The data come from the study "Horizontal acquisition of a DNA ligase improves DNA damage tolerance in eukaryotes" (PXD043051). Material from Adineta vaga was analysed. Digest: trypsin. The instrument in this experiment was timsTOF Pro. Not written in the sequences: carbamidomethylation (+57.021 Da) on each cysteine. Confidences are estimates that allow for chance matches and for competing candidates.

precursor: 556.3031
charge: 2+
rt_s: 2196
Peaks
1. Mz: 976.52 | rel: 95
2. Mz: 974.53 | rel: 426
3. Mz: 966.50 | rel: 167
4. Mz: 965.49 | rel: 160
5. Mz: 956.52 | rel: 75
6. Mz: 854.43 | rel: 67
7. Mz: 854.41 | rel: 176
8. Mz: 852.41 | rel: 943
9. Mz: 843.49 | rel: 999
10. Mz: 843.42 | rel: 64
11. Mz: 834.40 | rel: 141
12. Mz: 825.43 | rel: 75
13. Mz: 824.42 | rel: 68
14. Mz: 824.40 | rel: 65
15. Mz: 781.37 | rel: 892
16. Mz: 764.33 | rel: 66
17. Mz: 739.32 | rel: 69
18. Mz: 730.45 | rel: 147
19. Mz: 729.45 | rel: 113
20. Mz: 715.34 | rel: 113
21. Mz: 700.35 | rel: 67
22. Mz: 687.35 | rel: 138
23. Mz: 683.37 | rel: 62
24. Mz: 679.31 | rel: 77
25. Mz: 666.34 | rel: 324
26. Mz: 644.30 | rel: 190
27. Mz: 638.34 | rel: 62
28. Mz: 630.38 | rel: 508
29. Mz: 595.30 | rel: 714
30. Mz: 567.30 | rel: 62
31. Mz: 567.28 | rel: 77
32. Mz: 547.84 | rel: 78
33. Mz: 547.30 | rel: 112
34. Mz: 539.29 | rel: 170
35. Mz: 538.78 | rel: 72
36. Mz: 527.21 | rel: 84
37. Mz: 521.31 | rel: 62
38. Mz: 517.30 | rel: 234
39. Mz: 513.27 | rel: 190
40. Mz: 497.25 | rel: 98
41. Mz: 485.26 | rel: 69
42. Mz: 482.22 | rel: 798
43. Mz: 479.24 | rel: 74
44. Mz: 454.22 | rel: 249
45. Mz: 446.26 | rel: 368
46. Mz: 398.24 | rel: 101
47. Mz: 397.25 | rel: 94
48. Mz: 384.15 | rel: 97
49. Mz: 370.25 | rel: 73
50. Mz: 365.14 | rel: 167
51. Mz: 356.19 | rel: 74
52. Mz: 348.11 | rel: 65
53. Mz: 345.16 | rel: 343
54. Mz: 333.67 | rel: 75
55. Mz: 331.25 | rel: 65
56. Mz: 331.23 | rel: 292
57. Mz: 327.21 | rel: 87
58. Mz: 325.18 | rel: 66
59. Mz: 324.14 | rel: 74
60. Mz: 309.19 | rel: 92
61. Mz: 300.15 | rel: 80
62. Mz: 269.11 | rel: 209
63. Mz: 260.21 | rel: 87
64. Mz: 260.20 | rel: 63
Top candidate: HMNVLADALK 99%
Modified residues: none
Theoretical neutral mass: 1110.5856 Da
Matched intensity: 67%
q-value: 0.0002
Residues whose order the peaks leave open: none
Interpreted peaks: y2 (260.20), b2 (269.11), int NVL (327.21), y3 (331.23), b6++ (333.67), b3-H2O (365.14), y4 (446.26), a4 (454.22), b4 (482.22), y5 (517.30), p-H2O++ (547.30), b5 (595.30), y6 (630.38), b6 (666.34), y7 (729.45), b7 (781.37), b8-H2O (834.40), y8 (843.49), b8 (852.41), y9-H2O (956.52), b9 (965.49), b9 13C (966.50), y9 (974.53)